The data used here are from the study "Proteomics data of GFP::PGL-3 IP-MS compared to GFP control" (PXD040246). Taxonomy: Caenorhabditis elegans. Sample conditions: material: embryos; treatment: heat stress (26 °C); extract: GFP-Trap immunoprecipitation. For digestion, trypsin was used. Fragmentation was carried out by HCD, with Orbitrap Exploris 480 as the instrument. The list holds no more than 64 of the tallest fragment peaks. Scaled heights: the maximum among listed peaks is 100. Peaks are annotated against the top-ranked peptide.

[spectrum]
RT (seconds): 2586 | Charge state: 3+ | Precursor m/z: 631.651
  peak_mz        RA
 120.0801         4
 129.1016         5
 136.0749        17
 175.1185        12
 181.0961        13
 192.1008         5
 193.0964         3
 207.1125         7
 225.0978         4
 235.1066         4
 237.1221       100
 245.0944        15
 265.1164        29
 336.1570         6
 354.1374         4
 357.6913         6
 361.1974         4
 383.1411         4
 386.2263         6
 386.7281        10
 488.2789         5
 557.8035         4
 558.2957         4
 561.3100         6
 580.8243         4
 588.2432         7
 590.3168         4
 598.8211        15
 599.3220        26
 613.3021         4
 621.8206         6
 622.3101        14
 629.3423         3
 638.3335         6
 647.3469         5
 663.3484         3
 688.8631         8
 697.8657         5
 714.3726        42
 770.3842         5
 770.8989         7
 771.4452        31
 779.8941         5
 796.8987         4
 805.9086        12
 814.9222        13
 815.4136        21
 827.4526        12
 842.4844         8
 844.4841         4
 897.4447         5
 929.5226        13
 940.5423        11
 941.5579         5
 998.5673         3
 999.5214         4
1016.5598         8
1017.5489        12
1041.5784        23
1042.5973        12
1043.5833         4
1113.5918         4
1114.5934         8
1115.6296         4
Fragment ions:
imm Y	136.0749
y1	175.1185
internal-YA-CO	207.1125
internal-YA	235.1066
a2	237.1221
b2	265.1164
b3	336.1570
internal-TN(deam)H	354.1374
y6^2	357.6913
y4	488.2789
y10-H2O^2	580.8243
y5-H2O	599.3220
y11-H2O^2	638.3335
y11^2	647.3469
y12-H2O^2	688.8631
y12^2	697.8657
y6	714.3726
y13-H2O^2	770.3842
y13-NH3^2	770.8989
y14-H2O^2	805.9086
y14^2	814.9222
y7	827.4526
y8	940.5423
y9	1041.5784
Top hit: TYAYTN(deam)HTLLPEALER
Assignment confidence: moderate
Observed mass: 1891.931 Da